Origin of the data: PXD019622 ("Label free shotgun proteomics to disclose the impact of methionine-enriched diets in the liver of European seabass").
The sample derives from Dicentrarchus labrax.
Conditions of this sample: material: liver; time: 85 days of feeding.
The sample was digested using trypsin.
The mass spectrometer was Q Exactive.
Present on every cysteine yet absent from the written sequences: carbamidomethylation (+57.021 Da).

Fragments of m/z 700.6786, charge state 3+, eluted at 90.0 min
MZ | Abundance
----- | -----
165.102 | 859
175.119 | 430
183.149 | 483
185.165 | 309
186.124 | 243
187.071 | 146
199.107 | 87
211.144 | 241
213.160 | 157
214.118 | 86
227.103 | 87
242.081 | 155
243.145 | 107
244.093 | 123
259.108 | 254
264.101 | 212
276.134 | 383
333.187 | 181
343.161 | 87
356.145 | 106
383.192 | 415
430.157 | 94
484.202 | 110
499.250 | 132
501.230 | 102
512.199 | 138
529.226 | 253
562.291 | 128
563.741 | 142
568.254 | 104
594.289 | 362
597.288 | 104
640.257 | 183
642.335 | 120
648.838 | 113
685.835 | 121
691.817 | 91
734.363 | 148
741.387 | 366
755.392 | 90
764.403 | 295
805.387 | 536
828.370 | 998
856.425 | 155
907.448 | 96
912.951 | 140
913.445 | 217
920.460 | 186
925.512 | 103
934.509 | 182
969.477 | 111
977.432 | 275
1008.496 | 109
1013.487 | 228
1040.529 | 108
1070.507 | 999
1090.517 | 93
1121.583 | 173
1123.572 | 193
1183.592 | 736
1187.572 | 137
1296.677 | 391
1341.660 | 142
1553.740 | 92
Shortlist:
1) FQGEENVIIGGKPYMFDR | 99%
Theoretical neutral mass: 2099.0146 Da | Bond coverage: 9 of 17 | Taxon: Dicentrarchus labrax
Interpreted peaks:
y1 175.119
internal-GGK 243.145
b2-NH3 259.108
b2 276.134
internal-ENV 343.161
internal-GEEN 430.157
y4 568.254
y11^2 648.838
y13^2 755.392
y6 828.370
y16^2 912.951
y16^2 13C 913.445
y8 1013.487
y9 1070.507
y10 1183.592
y11 1296.677